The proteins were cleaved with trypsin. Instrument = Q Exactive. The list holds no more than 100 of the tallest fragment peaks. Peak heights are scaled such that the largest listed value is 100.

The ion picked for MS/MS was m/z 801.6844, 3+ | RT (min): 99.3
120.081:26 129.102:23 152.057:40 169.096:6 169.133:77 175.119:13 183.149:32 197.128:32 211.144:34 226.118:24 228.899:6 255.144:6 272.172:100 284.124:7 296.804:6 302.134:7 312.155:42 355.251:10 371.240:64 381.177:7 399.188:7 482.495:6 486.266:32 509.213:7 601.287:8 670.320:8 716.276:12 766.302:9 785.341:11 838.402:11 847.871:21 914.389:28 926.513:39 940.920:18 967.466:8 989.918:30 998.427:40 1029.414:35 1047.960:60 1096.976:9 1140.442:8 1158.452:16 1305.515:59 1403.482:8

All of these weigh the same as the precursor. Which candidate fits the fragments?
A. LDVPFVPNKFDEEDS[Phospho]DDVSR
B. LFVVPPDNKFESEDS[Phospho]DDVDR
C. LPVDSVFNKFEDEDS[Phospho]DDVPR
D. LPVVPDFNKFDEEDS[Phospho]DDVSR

Candidate C: LPVDSVFNKFEDEDS[Phospho]DDVPR.

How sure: confident, 99%
Matched peaks: 120.081: Imm-F | 169.133: int. PV-CO | 175.119: y1 | 183.149: a2 | 197.128: int. PV | 211.144: b2 | 255.144: y2-NH3 | 272.172: y2 | 284.124: int. VDS-H2O | 302.134: int. VDS | 312.155: int. PVD | 371.240: y3 | 399.188: int. PVDS | 486.266: y4 | 601.287: y5 | 670.320: y6-H3PO4 | 766.302: y12²⁺ | 785.341: y7-H3PO4 | 847.871: y14-H3PO4²⁺ | 914.389: y8-H3PO4 | 940.920: y16-H3PO4²⁺ | 998.427: y17-H3PO4²⁺ | 1029.414: y9-H3PO4 | 1047.960: y18-H3PO4²⁺ | 1158.452: y10-H3PO4 | 1305.515: y11-H3PO4